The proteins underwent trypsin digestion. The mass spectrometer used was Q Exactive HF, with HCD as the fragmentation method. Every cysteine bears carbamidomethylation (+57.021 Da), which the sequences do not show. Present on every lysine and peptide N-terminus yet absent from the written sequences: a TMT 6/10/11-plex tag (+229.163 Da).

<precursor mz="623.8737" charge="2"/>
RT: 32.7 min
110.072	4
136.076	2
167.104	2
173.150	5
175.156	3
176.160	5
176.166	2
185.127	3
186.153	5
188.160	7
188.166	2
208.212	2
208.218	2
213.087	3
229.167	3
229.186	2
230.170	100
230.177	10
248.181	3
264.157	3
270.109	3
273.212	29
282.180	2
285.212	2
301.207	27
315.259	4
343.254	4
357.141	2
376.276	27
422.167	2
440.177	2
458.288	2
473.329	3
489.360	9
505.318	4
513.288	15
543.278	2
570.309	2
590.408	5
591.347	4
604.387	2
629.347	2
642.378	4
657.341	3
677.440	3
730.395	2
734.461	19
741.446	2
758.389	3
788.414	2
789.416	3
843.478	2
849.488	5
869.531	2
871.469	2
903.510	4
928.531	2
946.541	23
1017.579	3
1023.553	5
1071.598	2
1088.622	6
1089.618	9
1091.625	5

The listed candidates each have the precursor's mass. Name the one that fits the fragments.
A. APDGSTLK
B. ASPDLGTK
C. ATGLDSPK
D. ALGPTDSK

A = APDGSTLK. How many b and y ions match? 13 for A, 4 for B, 5 for C and 4 for D.

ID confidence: very strong
Fragment ions: 230.170 is intact tag, 273.212 is a1, 376.276 is y1, 301.207 is b1, 946.541 is y7, 734.461 is y5, 513.288 is b3, 489.360 is y2, 590.408 is y3, 849.488 is y6, 657.341 is b5, 758.389 is b6, 213.087 is int(PD), 270.109 is int(PDG), 677.440 is y4, 928.531 is y7-18, 730.395 is a6, 843.478 is a7, 357.141 is int(PDGS), 629.347 is a5, 871.469 is b7, 570.309 is b4